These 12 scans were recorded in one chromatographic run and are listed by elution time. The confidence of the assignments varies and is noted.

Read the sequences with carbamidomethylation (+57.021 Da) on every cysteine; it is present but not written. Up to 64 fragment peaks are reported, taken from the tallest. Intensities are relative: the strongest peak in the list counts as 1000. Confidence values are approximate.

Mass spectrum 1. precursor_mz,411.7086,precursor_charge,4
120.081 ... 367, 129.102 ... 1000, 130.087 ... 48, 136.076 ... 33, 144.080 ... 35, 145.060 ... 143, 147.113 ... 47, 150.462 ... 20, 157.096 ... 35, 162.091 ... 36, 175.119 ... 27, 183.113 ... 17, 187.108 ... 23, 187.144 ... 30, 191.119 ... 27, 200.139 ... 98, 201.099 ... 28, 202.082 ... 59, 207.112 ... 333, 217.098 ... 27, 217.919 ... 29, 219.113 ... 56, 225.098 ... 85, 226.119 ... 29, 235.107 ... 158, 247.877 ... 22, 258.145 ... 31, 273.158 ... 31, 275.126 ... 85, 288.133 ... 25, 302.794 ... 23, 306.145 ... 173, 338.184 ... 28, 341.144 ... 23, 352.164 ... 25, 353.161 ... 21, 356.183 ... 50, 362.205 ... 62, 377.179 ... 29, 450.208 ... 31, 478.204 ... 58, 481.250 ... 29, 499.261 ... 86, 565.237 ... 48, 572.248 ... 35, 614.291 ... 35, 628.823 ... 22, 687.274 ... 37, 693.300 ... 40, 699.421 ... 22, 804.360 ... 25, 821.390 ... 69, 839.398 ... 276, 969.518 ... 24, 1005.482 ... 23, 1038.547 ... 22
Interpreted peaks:
y1 +K	147.113
y3 +SQ	362.205
y4 +H	499.261
y5 +D	614.291
y7 +PQ	839.398
y9 +AK	1038.547
y11++ +FA	628.823
b2 +SG	145.060
b3 +G	202.082
y1-H2O	129.102
y1-NH3	130.087
y2-NH3	258.145
y4-H2O	481.250
y7-H2O	821.390
SFA-H2O internal	288.133
SFA internal	306.145
PQD internal	341.144
SFAA internal	377.179
PQDH internal	478.204
PQDHS internal	565.237
PQDHSQ internal	693.300
F immonium	120.081
Ranking:
1. SGGVSFAAKPQDHSQK [0.99]
Precursor mass error: -0.6 ppm | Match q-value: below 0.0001 | Measured neutral mass: 1642.805 Da | Stretches of unproven order: S1-G2, V4-S5, F6-A7, A8-K9, P10-Q11, S14-Q15

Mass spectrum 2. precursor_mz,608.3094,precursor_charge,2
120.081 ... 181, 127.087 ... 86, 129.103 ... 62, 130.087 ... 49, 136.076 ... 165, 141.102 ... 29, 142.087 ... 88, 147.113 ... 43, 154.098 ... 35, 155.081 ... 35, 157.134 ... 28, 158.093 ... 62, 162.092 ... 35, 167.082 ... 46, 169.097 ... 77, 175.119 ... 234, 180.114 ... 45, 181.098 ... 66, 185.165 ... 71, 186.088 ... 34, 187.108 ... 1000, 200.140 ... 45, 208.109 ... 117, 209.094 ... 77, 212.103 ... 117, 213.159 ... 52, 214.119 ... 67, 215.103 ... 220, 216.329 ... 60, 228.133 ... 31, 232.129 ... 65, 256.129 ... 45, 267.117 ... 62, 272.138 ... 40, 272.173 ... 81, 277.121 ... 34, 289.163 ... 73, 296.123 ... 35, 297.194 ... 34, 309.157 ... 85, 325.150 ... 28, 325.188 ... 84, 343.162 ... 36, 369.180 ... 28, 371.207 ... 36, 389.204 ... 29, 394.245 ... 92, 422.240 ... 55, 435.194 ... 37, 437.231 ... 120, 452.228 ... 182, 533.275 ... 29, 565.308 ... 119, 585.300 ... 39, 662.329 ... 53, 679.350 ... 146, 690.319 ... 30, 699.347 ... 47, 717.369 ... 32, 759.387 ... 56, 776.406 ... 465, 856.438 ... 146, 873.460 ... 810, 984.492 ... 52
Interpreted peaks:
y1 +R	175.119
y2 +N	289.163
y3 +Y	452.228
y4 +I	565.308
y5 +N	679.350
y6 +P	776.406
y7 +P	873.460
y7++	437.231
b2 +DV	215.103
b3 +Q	343.162
y1-NH3	158.093
y2-NH3	272.138
y3-NH3	435.194
y5-NH3	662.329
y6-NH3	759.387
y7-NH3	856.438
y8-NH3	984.492
b3-H2O	325.150
a2	187.108
VQ-CO internal	200.140
PN internal	212.103
VQ internal	228.133
PPN internal	309.157
VQP internal	325.188
VQPP internal	422.240
PPNIY internal	585.300
PPNIYN internal	699.347
Y immonium	136.076
Ranking:
1. DVQPPNIYNR [0.99]
Precursor mass error: -0.1 ppm | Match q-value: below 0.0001 | Measured neutral mass: 1214.604 Da | Stretches of unproven order: D1-V2

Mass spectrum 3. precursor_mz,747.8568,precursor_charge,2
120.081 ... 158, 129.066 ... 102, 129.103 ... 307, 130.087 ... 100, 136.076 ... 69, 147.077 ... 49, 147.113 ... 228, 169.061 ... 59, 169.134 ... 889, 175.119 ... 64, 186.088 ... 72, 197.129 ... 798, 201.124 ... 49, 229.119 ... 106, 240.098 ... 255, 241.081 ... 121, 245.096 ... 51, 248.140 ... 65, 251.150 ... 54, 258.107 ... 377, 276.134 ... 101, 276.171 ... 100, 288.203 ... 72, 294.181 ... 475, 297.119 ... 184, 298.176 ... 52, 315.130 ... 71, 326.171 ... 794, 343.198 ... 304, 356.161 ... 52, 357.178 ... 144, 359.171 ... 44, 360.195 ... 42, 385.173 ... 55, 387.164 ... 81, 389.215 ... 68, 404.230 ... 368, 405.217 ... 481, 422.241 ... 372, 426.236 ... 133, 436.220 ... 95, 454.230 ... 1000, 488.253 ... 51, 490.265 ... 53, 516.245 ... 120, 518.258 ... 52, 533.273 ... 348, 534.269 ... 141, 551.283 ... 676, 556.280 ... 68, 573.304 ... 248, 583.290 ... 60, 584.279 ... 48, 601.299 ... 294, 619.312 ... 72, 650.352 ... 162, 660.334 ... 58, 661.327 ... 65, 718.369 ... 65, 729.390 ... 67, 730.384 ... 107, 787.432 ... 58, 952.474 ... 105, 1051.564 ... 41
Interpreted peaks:
y1 +K	147.113
y4 +NGA	389.215
y5 +E	518.258
y7 +SI	718.369
y9 +SF	952.474
b3 +EGQ	315.130
y1-H2O	129.103
y1-NH3	130.087
y2-NH3	201.124
b2-H2O	169.061
b3-H2O	297.119
F immonium	120.081
Ranking:
1. EGQEVSFSIENGAK [0.65]
2. EQGEVSFSIENGAK [0.25]
Measured neutral mass: 1493.699 Da

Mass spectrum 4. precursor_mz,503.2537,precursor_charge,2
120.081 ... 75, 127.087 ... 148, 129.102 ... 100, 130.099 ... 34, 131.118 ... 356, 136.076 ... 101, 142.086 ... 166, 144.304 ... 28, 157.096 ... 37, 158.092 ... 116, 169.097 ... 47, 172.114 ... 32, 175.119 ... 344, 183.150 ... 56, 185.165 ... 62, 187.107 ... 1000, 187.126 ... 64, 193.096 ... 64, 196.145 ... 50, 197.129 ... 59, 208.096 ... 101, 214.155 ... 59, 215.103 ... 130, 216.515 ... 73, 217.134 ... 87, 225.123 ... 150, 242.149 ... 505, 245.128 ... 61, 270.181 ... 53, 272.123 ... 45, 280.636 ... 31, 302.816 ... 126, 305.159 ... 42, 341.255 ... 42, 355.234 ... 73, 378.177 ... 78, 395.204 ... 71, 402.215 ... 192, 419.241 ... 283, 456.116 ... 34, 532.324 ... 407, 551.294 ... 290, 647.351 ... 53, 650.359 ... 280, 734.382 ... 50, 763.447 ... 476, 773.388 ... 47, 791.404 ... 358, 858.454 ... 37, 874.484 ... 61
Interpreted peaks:
y1 +R	175.119
y3 +PF	419.241
y4 +I	532.324
y5 +D	647.351
y6 +S	734.382
y7 +G	791.404
b2 +DV	215.103
b3 +G	272.123
y1-NH3	158.092
y2-NH3	305.159
y3-NH3	402.215
y7-H2O	773.388
a2	187.107
VG-CO internal	129.102
VG internal	157.096
PF-CO internal	217.134
PF internal	245.128
F immonium	120.081
Ranking:
1. DVGSDIPFR [0.99]
Precursor mass error: +0.1 ppm | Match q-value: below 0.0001 | Measured neutral mass: 1004.493 Da | Stretches of unproven order: D1-V2, P7-F8
Likely co-fragmented peptide: LQLVGVGYR, charge 2, m/z 502.80; its peaks: b2 242.149, b3 355.234, y3 395.204, y5 551.294, y6 650.359, y7 763.447

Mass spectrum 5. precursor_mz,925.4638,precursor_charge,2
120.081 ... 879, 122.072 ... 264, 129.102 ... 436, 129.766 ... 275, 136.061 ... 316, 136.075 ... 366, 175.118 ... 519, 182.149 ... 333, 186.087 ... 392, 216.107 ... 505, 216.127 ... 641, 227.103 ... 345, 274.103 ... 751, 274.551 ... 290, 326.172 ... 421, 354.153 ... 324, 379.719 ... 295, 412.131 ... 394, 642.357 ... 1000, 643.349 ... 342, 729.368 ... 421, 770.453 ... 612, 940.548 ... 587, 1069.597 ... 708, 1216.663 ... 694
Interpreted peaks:
y1 +R	175.118
y5	642.357
y6 +K	770.453
y8 +AV	940.548
y9 +E	1069.597
y10 +F	1216.663
PE internal	227.103
F immonium	120.081
Ranking:
1. FDFSHFEAVKPEQLR [0.90]
Precursor mass error: -1.5 ppm | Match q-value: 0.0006 | Measured neutral mass: 1848.913 Da | Stretches of unproven order: F1-H5, A8-V9, P11-L14

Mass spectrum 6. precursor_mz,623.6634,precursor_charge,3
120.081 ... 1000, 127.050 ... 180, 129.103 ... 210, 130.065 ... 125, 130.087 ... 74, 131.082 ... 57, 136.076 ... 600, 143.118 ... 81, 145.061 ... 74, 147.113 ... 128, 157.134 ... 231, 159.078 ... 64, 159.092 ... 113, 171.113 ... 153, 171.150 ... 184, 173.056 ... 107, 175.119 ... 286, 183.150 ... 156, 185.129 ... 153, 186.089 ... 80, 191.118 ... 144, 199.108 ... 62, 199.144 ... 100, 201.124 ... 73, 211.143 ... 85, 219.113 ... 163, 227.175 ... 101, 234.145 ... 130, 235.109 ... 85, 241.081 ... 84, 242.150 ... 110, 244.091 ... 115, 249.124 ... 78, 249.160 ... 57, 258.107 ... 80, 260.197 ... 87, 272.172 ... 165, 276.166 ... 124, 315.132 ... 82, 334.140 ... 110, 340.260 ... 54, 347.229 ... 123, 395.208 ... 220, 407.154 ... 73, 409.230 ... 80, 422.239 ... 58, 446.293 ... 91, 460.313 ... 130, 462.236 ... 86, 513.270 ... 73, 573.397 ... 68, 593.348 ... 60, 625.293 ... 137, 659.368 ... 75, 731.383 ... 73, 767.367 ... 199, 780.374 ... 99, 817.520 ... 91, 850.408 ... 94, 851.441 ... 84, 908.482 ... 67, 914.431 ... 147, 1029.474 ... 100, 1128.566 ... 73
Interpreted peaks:
y1 +K	147.113
y2 +L	260.197
y4 +SV	446.293
y9	908.482
b2 +VV	199.144
b5 +ANE	513.270
y1-H2O	129.103
y1-NH3	130.087
a2	171.150
ANE internal	315.132
NEY internal	407.154
F immonium	120.081
Y immonium	136.076
Ranking:
1. VVANEYLATGGSNFSVLK [0.90]
Precursor mass error: +0.2 ppm | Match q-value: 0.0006 | Measured neutral mass: 1867.968 Da | Stretches of unproven order: A3-E5, Y6-T9, G10-F14, S15-V16

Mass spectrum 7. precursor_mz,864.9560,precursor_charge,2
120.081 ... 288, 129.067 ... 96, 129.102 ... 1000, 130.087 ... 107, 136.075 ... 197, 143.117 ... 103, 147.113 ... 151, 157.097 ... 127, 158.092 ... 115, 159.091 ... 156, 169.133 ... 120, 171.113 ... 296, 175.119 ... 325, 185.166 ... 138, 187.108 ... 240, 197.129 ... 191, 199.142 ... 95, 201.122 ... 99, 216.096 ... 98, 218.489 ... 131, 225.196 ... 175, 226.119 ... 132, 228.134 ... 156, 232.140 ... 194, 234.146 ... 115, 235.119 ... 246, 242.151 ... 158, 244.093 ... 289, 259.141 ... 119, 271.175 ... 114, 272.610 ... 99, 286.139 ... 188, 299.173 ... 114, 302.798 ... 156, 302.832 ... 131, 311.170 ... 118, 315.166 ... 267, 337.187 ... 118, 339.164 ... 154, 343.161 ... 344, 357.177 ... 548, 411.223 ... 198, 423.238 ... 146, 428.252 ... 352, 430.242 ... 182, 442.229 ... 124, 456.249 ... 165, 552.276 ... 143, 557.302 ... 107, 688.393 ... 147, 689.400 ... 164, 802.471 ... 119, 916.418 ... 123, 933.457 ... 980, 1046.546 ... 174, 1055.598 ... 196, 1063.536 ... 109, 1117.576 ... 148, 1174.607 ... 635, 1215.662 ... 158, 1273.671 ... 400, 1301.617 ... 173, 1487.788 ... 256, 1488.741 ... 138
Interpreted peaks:
y1 +R	175.119
y3 +FT	423.238
y4 +E	552.276
y7 +PHF	933.457
y8 +I	1046.546
y9 +A	1117.576
y10 +G	1174.607
y11 +V	1273.671
y13 +DV	1487.788
b2 +LG	171.113
b3 +A	242.151
b4 +D	357.177
b5 +V	456.249
y1-NH3	158.092
y2-NH3	259.141
y7-NH3	916.418
b4-H2O	339.164
a2	143.117
a5	428.252
VGA internal	228.134
GAD internal	244.093
ADV internal	286.139
GADV internal	343.161
F immonium	120.081
Ranking:
1. LGADVVGAIPHFEFTR [0.99]
Precursor mass error: -1.2 ppm | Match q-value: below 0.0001 | Measured neutral mass: 1727.897 Da | Stretches of unproven order: L1-G2, P10-F12, F14-T15

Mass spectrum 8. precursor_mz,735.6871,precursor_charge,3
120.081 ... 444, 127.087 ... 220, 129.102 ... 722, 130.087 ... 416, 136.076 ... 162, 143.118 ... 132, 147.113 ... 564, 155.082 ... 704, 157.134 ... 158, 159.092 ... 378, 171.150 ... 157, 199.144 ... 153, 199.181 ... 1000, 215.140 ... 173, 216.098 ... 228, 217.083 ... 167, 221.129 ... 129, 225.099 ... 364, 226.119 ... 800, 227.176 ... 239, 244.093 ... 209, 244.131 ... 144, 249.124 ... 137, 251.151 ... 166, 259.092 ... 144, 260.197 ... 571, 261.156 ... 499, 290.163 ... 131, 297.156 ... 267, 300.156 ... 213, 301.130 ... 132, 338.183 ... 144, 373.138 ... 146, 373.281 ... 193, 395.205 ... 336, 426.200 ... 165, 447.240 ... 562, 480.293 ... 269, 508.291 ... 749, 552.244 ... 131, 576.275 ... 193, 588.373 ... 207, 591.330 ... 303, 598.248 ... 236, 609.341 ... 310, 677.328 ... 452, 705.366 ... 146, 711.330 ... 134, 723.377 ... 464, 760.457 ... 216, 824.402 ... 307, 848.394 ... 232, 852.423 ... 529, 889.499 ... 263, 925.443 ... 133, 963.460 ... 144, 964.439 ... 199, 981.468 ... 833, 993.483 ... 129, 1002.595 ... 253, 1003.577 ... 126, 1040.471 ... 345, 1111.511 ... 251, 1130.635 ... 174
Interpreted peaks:
y1 +K	147.113
y2 +N	261.156
y3 +W	447.240
y4 +E	576.275
y5 +T	677.328
y6 +F	824.402
y7 +T	925.443
y8 +D	1040.471
y9 +A	1111.511
b2 +HS	225.099
b3 +L	338.183
b4 +G	395.205
b5 +L	508.291
b6 +T	609.341
b7 +N	723.377
b8 +E	852.423
b9 +E	981.468
y1-H2O	129.102
y1-NH3	130.087
y2-NH3	244.131
b6-H2O	591.330
b7-H2O	705.366
b9-H2O	963.460
b9-NH3	964.439
a5	480.293
LT internal	215.140
TN internal	216.098
DT internal	217.083
TF-CO internal	221.129
NE internal	244.093
TF internal	249.124
EE internal	259.092
LAD internal	300.156
WN internal	301.130
NEE internal	373.138
F immonium	120.081
W immonium	159.092
Ranking:
1. HSLGLTNEELADTFTEWNK [0.99]
Precursor mass error: +0.4 ppm | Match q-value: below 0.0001 | Measured neutral mass: 2204.039 Da | Stretches of unproven order: H1-S2
Likely co-fragmented peptide: LIPGAAEGDLHQIETASGAILK, charge 3, m/z 735.40; its peaks: b2 227.176, y2 260.197, y3 373.281, y6 588.373, y8 760.457, y9 889.499

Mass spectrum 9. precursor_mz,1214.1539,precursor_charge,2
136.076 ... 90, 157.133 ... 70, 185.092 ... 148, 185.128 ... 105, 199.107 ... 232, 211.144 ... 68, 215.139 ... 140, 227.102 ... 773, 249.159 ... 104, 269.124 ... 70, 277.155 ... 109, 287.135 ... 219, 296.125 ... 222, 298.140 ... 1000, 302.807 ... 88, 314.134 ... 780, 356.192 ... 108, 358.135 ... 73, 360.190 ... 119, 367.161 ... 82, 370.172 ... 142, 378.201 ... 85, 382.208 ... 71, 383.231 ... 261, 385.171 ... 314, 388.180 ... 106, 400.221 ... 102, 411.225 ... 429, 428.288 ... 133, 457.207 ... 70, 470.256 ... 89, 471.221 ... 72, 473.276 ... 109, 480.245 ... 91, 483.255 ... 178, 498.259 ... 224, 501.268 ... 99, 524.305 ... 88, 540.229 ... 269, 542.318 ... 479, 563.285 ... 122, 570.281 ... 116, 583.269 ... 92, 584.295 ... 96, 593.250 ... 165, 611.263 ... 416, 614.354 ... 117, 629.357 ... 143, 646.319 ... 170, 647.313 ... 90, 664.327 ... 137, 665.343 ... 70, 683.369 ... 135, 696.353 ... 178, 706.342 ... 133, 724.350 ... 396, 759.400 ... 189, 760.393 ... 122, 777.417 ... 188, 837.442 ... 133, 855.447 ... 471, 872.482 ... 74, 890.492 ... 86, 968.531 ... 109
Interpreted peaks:
y5	542.318
y6 +S	629.357
y8 +PE	855.447
y9 +L	968.531
b2 +YI	277.155
b3 +T	378.201
b5 +GQ	563.285
b6 +T	664.327
b7 +I	777.417
b8 +I	890.492
y5-H2O	524.305
y8-H2O	837.442
b3-H2O	360.190
b6-H2O	646.319
b6-NH3	647.313
b7-H2O	759.400
b7-NH3	760.393
b8-H2O	872.482
a2	249.159
TGQ-H2O internal	269.124
TGQ internal	287.135
PES-H2O internal	296.125
PEA internal	298.140
PES internal	314.134
GGQI internal	356.192
DGGQ internal	358.135
SPEA internal	385.171
TGQT internal	388.180
ITGQ internal	400.221
PEAL internal	411.225
PESPE internal	540.229
PESPEA internal	611.263
Y immonium	136.076
Ranking:
1. YITGQTIIVDGGQILPESPEALL [0.90]
Precursor mass error: -0.5 ppm | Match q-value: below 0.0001 | Measured neutral mass: 2426.293 Da | Stretches of unproven order: Y1-I2, G4-Q5, V9-I14, P16-E17, P19-L23

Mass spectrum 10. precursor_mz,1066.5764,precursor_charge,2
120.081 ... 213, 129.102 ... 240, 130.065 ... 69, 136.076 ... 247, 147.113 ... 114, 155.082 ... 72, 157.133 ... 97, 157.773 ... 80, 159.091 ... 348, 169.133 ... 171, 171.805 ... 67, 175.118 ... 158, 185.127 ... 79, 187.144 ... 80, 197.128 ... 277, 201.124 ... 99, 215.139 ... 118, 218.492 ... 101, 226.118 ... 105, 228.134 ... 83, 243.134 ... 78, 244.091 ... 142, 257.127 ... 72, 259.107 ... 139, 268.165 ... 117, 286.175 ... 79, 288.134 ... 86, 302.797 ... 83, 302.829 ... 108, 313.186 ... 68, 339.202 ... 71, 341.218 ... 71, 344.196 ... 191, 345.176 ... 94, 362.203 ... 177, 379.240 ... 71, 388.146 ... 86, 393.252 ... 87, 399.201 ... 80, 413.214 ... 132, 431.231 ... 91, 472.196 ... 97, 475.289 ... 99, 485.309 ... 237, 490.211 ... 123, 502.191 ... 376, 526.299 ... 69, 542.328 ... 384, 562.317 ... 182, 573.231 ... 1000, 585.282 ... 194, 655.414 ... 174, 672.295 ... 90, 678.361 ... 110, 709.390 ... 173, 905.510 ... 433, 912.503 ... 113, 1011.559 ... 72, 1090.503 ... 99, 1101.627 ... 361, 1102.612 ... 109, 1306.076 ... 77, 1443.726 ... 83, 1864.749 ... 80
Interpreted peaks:
y1 +K	147.113
y3 +NT	362.203
y4 +I	475.289
y5 +S	562.317
y6 +F	709.390
y8 +PV	905.510
y10 +PV	1101.627
b4	490.211
y1-H2O	129.102
y3-H2O	344.196
y3-NH3	345.176
b4-H2O	472.196
b5-H2O	585.282
VPVP internal	393.252
PVFS internal	431.231
F immonium	120.081
W immonium	159.091
Ranking:
1. AMWTLLESVPVPVFSINTK [0.90]
Precursor mass error: -0.2 ppm | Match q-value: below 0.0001 | Measured neutral mass: 2131.138 Da | Stretches of unproven order: A1-T4, L5-V9, P10-V11, P12-V13, N17-T18

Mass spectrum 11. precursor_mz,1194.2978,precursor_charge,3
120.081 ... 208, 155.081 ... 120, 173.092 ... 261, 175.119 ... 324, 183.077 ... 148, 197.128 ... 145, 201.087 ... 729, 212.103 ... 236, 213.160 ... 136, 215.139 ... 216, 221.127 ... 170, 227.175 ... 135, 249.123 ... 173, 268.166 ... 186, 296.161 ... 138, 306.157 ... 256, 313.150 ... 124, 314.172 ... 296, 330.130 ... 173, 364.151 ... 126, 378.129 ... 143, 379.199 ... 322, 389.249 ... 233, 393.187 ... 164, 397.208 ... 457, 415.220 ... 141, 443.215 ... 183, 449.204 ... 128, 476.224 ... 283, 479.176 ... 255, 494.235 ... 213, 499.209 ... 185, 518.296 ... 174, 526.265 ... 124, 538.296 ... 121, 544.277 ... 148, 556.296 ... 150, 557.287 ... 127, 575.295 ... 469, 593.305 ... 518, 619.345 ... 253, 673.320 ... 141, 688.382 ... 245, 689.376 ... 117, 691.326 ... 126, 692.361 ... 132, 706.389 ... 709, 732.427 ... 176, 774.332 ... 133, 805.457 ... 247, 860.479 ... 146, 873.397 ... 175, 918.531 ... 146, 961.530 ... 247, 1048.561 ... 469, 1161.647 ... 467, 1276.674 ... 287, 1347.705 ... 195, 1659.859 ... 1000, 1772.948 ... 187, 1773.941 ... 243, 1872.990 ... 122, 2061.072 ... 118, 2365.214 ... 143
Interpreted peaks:
y1 +R	175.119
y3 +TI	389.249
y4 +E	518.296
y5 +T	619.345
y6 +L	732.427
y7 +Q	860.479
y8 +T	961.530
y9 +S	1048.561
y10 +L	1161.647
y11 +D	1276.674
y12 +A	1347.705
y15 +PNT	1659.859
y16 +L	1772.948
y22	2365.214
b2 +EA	201.087
b3 +L	314.172
b4 +T	415.220
b2-H2O	183.077
b3-H2O	296.161
b4-H2O	397.208
b5-H2O	544.277
b7-H2O	774.332
b8-H2O	873.397
a2	173.092
VP internal	197.128
PN internal	212.103
VL internal	213.160
LT internal	215.139
TF-CO internal	221.127
LL internal	227.175
TF internal	249.123
VPA internal	268.166
PAH internal	306.157
PNT internal	313.150
DDV internal	330.130
TFD internal	364.151
FDD internal	378.129
PAHS internal	393.187
DDVL internal	443.215
TFDD internal	479.176
PAHST internal	494.235
PAHSTV internal	593.305
F immonium	120.081
y16 isotope	1773.941
Ranking:
1. EALTFDDVLLVPAHSTVLPNTADLSTQLTETIR [0.99]
Precursor mass error: +1.2 ppm | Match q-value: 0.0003 | Measured neutral mass: 3579.872 Da | Stretches of unproven order: E1-A2, F5-V11, P12-V17, P19-T21, T31-I32

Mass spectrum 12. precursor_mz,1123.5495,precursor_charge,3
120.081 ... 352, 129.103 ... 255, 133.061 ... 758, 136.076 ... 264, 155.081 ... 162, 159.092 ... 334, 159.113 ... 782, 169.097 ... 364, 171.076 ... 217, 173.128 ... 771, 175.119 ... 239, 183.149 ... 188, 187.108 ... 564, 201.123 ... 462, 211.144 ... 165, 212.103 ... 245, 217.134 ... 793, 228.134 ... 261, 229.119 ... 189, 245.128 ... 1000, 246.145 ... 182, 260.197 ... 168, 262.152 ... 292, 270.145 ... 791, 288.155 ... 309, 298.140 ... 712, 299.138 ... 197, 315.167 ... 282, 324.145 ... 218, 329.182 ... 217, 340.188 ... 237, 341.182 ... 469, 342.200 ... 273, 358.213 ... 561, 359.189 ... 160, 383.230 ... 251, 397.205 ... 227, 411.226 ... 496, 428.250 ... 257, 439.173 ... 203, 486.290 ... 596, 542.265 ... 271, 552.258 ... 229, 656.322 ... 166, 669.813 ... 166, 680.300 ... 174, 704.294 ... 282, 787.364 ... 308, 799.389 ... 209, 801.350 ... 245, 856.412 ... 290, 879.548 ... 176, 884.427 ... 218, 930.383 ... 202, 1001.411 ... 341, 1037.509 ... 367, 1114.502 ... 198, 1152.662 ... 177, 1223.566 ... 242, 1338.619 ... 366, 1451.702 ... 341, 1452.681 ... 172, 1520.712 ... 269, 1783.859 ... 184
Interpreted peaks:
y1 +N	133.061
y2 +I	246.145
y7	884.427
y15	1783.859
b2 +SV	187.108
b3 +T	288.155
b4 +A	359.189
b7 +PAE	656.322
y2-H2O	228.134
y2-NH3	229.119
y3-H2O	315.167
y4-H2O	428.250
y10-H2O	1223.566
b2-H2O	169.097
b3-H2O	270.145
b4-H2O	341.182
a2	159.113
PAE internal	298.140
IPF internal	358.213
PAEI internal	411.226
HWD internal	439.173
PAEIM internal	542.265
DIHW internal	552.258
F immonium	120.081
W immonium	159.092
Ranking:
1. SVTAPAEIMSGDEALIPFLANEDIHWDISIN [0.90]
Precursor mass error: -0.5 ppm | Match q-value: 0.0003 | Measured neutral mass: 3367.627 Da | Stretches of unproven order: S1-V2, P5-E7, I8-I16, P17-I24, H25-S29

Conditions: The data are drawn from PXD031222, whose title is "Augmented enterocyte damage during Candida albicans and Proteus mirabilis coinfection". The study's record names Candida albicans and Proteus mirabilis HI4320. Sample conditions: strain: HI4320; medium: KBM cell culture medium; treatment: none (unconditioned medium); time: 5 h. The peptides come from proteins digested with trypsin. The instrument in this experiment was Q Exactive HF.